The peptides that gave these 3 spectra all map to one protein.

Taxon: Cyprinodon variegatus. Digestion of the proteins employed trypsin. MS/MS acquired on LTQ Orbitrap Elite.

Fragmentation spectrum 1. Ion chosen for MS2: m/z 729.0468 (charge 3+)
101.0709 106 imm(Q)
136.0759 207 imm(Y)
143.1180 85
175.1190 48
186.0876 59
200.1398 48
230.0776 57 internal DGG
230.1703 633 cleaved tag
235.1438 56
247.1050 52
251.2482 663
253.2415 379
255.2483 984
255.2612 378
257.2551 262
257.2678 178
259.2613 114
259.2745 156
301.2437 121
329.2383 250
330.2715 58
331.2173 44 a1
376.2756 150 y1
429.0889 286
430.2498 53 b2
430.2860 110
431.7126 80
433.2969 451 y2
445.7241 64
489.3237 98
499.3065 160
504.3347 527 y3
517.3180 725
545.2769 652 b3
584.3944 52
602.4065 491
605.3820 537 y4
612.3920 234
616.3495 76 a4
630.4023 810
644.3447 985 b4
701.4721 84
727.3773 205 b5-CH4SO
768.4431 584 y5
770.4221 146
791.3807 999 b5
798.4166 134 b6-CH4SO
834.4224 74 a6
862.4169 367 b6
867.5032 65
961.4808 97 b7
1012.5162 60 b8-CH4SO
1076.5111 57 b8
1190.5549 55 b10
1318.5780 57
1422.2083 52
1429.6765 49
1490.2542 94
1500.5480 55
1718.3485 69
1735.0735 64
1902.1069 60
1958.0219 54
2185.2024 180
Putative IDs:
1) (+229.16)-EADVM(+15.99)AVDGGQVYTAGK(+229.16): 99%

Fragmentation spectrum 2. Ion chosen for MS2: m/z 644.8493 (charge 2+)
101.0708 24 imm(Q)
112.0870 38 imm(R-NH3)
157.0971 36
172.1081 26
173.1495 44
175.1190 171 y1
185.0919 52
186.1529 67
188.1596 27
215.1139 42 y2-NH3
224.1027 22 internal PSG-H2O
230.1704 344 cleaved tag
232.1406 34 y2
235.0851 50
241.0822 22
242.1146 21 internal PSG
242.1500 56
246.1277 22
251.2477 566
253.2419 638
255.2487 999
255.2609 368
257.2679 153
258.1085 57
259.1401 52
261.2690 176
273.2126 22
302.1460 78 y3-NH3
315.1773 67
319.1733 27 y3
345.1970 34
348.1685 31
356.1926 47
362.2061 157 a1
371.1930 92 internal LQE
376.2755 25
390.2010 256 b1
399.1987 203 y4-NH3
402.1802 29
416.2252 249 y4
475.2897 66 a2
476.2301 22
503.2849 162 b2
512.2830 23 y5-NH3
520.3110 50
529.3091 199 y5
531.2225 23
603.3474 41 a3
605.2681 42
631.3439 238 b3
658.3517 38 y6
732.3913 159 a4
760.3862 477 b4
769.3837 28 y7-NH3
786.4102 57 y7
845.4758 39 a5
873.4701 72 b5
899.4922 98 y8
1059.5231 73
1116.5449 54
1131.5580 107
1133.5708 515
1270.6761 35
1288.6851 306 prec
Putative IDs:
1) (+229.16)-C(+57.02)LQEIPSGR: 99%

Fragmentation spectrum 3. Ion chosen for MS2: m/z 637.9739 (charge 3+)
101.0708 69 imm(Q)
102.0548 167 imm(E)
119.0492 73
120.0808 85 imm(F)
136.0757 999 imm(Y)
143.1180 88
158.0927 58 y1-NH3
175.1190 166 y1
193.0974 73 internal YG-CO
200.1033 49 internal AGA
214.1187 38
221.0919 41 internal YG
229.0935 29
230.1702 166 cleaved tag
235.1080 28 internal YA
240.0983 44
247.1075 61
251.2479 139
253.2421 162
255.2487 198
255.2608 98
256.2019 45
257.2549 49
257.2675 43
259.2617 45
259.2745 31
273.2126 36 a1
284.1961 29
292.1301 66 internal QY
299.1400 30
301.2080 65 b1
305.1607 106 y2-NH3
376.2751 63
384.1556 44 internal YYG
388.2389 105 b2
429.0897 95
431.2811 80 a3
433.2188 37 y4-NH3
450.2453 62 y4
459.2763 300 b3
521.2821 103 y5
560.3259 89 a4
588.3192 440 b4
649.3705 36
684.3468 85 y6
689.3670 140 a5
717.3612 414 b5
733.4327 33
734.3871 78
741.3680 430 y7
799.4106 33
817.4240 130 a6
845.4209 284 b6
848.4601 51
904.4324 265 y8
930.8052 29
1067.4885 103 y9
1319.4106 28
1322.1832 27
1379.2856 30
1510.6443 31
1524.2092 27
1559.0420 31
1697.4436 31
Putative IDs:
1) (+229.16)-ASAEEQYYGYAGAFR: 99%

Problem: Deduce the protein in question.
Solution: Serotransferrin (A0A3Q2DRA0).

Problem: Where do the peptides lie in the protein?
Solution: EADVMAVDGGQVYTAGK (387-403), ASAEEQYYGYAGAFR (515-529), CLQEIPSGR (642-650).

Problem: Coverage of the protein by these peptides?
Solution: Coverage by residue: 41 of 689 (6%).